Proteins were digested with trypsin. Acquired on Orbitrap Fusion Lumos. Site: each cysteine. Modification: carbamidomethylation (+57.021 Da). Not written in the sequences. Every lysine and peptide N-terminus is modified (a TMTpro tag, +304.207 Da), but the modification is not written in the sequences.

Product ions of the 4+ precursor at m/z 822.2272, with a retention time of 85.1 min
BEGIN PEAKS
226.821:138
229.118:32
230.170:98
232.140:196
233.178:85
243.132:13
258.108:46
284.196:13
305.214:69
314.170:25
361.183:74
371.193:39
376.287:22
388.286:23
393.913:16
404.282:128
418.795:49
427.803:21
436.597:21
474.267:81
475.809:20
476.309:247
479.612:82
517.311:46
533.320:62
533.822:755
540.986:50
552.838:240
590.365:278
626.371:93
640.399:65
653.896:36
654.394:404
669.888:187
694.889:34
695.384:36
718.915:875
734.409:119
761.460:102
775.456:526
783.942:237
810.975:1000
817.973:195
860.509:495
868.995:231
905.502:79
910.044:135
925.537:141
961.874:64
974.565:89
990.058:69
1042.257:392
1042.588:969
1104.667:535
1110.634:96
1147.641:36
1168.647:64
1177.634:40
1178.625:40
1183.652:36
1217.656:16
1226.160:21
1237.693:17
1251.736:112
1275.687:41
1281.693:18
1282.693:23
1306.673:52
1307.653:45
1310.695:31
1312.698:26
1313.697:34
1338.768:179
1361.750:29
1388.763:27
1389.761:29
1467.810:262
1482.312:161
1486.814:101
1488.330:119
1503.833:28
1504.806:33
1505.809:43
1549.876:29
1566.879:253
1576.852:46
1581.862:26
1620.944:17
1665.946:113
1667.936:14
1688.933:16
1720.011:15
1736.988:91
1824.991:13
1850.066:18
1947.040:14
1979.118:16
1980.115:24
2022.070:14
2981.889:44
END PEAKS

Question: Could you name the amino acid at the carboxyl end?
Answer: That is arginine (R).

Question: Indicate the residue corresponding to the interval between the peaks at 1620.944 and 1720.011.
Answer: The interval measures 99.067 and matches valine (V), residue mass 99.068.

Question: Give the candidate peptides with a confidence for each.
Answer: {"VKDDLQELAVVESFPTKIEGR": 0.99}

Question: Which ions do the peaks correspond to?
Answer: internal DL 229.118, y2 232.140, internal EL 243.132, internal QE 258.108, internal LAV 284.196, whole tag 305.214, internal ELA 314.170, y3 361.183, internal LQE 371.193, a1 376.287, b1 404.282, b2^2 418.795, y4 474.267, b3^2 476.309, b4^2 533.822, y7^2 552.838, b5^2 590.365, y8^2 626.371, b6^2 654.394, y9^2 669.888, b7^2 718.915, y10^2 734.409, b8^2 775.456, y11^2 783.942, b9^2 810.975, prec-NH3^4 817.973, b10^2 860.509, y13^2 868.995, b11^2 910.044, y14^2 925.537, b12^2 974.565, y15^2 990.058, y7 1104.667, y17^2 1110.634, y8 1251.736, y9 1338.768, y10 1467.810, y11 1566.879, b9 1620.944, y12 1665.946, b10 1720.011, y13 1736.988, y14 1850.066, y15 1979.118, y15 iso1 1980.115

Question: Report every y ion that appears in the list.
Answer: y2, y3, y4, y7, y8, y9, y10, y11, y12, y13, y14, y15 and y17.